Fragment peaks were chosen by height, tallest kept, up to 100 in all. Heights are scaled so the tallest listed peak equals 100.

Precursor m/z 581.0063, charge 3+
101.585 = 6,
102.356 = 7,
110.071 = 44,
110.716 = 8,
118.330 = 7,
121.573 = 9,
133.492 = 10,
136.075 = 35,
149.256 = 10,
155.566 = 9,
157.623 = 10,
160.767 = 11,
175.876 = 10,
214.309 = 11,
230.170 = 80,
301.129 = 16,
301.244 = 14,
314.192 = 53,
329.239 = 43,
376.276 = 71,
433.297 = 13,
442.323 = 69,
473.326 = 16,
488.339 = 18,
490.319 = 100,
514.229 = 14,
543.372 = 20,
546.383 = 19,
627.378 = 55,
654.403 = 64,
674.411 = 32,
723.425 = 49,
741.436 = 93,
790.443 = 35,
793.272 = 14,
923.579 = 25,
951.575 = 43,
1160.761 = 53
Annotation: 376.276 (y1+), 490.319 (y2+), 627.378 (y3+), 314.192 (y3++), 790.443 (y4+), 329.239 (b1+), 442.323 (b2+), 654.403 (b4+), 741.436 (b5+), 951.575 (b7+), 723.425 (b5-H2O+), 301.244 (a1+), 923.579 (a7+), 301.129 (internal YH), 110.071 (imm. H), 136.075 (imm. Y), 230.170 (tag ion)
Plausible peptides:
1) [+229.1629]-VLPDSPLYHNK[+229.1629]: 99%
Mods: a TMT 6/10/11-plex tag on the N-terminus and a TMT 6/10/11-plex tag on K11
Share of listed intensity explained: 74%
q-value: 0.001
Organism: Canis lupus
Measured neutral mass: 1739.997 Da

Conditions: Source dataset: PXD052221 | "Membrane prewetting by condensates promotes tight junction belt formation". Taxon: Canis lupus familiaris. Recorded for this sample: strain: MDCK-II. The digesting enzyme was trypsin. Run on Orbitrap Fusion Lumos.